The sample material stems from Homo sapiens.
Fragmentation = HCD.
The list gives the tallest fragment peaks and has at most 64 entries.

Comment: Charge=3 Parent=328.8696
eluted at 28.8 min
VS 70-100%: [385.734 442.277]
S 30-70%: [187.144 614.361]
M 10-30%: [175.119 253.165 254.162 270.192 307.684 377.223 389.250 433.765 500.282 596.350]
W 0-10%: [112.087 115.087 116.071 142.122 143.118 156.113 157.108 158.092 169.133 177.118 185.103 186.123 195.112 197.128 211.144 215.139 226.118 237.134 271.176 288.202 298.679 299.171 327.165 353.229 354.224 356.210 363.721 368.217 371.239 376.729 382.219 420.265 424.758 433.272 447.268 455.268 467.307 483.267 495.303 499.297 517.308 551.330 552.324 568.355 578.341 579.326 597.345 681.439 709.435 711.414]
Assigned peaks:
y1+ +R 175.119
y2+ +L 288.202
y3+ +T 389.250
y4+ +Q 517.308
y5+ +P 614.361
y5++ 307.684
y6++ +R 385.734
y7++ +L 442.277
b2+ +TL 215.139
b3+ +R 371.239
b3++ 186.123
b5+ +PQ 596.350
b5++ 298.679
y1-H2O+ 157.108
y1-NH3+ 158.092
y2-H2O+ 270.192
y2-NH3+ 271.176
y4-H2O+ 499.297
y4-NH3+ 500.282
y5-NH3++ 299.171
y6-H2O++ 376.729
y6-NH3++ 377.223
y7-H2O++ 433.272
y7-NH3++ 433.765
b2-H2O+ 197.128
b3-H2O+ 353.229
b3-H2O++ 177.118
b5-H2O+ 578.341
b5-NH3+ 579.326
a2+ 187.144
a5+ 568.355
internal PQ 226.118
internal RP 254.162
internal PQT 327.165
internal RPQ 382.219
internal RPQT 483.267
internal LRPQ 495.303
Imm-R-NH3 112.087
Putative peptide: TLRPQTLR [very high]
Precursor mass error: -0.7 ppm
Bond coverage: 7 of 7
Source protein: Intron Large complex component GCFC2 (GCFC2, P16383)
Measured neutral mass: 983.587 Da